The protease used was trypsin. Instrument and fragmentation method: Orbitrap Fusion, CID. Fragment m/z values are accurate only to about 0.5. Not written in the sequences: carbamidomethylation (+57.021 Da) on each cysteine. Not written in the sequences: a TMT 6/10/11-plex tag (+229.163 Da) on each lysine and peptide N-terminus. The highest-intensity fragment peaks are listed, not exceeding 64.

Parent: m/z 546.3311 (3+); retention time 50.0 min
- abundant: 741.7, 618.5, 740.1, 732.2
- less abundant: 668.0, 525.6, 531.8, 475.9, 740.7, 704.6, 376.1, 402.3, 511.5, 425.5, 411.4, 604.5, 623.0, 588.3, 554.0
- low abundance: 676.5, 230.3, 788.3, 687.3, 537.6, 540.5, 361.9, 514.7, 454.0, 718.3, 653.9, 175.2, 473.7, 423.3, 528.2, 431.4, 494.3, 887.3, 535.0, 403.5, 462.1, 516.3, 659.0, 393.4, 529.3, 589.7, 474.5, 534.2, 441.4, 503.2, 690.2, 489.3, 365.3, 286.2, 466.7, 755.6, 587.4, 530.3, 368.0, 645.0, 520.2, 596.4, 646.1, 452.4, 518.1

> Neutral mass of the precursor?
The neutral mass is 1635.971 Da, from (m/z − 1.00728) × 3.

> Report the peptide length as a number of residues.
Residues: 10.

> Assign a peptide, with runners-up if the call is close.
YKVTVGEVQR, 99%

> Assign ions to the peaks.
- y1 +R, 175.2
- y3 +VQ, 402.3
- y5 +GE, 588.3
- y6 +V, 687.3
- y7 +T, 788.3
- y9²⁺ +KV, 623.0
- b2²⁺ +YK, 376.1
- b3²⁺ +V, 425.5
- b4²⁺ +T, 475.9
- b5²⁺ +V, 525.6
- b6²⁺ +G, 554.0
- b7²⁺ +E, 618.5
- b8²⁺ +V, 668.0
- b9²⁺ +Q, 732.2
- a1, 365.3

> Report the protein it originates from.
Transcription factor AP-2-epsilon (TFAP2E, Q6VUC0), residues 234 to 243 (not unique: other genes encoding it, 1).

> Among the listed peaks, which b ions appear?
b2, b3, b4, b5, b6, b7, b8 and b9.

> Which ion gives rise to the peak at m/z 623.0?
It is y9²⁺ at m/z 623.0: the last 9 residues (KVTVGEVQR), charge 2+.